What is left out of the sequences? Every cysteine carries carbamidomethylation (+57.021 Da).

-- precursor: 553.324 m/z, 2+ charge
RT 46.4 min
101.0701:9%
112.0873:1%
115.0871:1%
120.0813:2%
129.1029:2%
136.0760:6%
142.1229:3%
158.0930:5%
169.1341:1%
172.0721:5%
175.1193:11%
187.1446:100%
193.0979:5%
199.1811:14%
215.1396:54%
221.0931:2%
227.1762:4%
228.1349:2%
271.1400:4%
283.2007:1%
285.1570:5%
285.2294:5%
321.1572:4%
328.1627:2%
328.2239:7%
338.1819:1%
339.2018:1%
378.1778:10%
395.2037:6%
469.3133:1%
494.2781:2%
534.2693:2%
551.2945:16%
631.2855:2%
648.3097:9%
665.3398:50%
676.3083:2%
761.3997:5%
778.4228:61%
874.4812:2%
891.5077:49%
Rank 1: TLIINGVGYR
Confidence: 99%
Could also be: n/a
Molecular formula: C50H84N14O14
Share of listed intensity explained: 94%
Neutral mass: 1104.633 Da
Order not fixed by the main ion series: T1-L2
Fragment annotation: 112.09 is imm(R-17), 136.08 is imm(Y), 158.09 is y1-17, 172.07 is NG internal, 175.12 is y1, 187.14 is a2, 193.10 is GY-28 internal, 199.18 is LI-28 internal, 215.14 is b2, 221.09 is GY internal, 227.18 is LI internal, 228.13 is IN internal, 271.14 is NGV internal, 285.16 is ING internal, 321.16 is y2-17, 328.16 is NGVG internal, 328.22 is b3, 338.18 is y2, 378.18 is y3-17, 395.20 is y3, 494.28 is y4, 534.27 is y5-17, 551.29 is y5, 648.31 is y6-17, 665.34 is y6, 761.40 is y7-17, 778.42 is y7, 874.48 is y8-17, 891.51 is y8

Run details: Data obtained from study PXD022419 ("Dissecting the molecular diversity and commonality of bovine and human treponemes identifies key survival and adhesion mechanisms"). Conditions of this sample: material: cell pellet. The sample was digested using trypsin. What were the spectra measured on? Q Exactive.